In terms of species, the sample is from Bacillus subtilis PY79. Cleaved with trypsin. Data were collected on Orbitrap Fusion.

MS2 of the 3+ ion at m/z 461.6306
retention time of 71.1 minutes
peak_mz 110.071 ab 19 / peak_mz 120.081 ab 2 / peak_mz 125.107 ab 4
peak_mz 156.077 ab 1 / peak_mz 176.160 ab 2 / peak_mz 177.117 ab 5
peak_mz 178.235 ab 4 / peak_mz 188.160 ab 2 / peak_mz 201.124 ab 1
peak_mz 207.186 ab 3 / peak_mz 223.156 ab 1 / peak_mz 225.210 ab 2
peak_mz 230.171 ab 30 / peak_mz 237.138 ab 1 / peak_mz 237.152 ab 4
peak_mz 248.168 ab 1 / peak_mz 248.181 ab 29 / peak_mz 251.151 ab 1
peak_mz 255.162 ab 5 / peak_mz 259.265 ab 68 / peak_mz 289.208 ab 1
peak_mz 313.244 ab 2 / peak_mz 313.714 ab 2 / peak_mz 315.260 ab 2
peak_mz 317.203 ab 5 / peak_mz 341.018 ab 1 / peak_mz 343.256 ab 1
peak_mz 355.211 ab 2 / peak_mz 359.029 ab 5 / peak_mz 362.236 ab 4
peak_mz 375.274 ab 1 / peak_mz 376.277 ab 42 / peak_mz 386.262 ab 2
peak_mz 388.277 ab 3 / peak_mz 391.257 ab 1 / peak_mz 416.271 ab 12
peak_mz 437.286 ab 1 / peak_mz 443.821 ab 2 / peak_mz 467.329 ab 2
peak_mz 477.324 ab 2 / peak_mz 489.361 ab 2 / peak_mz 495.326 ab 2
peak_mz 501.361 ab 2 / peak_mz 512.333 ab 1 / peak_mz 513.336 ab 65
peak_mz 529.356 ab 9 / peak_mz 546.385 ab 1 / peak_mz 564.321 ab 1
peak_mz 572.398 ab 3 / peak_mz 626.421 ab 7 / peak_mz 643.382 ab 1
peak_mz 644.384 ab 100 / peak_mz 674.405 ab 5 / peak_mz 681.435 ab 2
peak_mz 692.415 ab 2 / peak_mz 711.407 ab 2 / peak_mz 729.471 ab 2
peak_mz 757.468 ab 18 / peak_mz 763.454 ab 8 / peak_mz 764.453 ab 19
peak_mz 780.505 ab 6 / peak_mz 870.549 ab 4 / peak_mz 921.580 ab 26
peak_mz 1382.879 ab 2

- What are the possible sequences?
  [+229.1629]-SVLDILHK[+229.1629] - firm, 99%

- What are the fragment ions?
  110.071 = H immonium, 223.156 = int LH-CO, 230.171 = tag ion, 251.151 = int LH, 289.208 = a1, 313.714 = y3^2+, 317.203 = b1, 376.277 = y1, 388.277 = a2, 416.271 = b2, 495.326 = y2-H2O, 501.361 = a3, 513.336 = y2, 529.356 = b3, 626.421 = y3, 644.384 = b4, 729.471 = a5, 757.468 = b5, 870.549 = b6, 1382.879 = parent

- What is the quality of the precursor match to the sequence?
  A theoretical m/z of 461.6306 puts the error at +0.1 ppm.

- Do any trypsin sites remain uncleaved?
  The peptide contains none.

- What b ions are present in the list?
  b1, b2, b3, b4, b5 and b6.

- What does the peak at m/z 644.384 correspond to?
  You are looking at b4 at m/z 644.384, which corresponds to the first 4 residues (SVLD), charge 1+.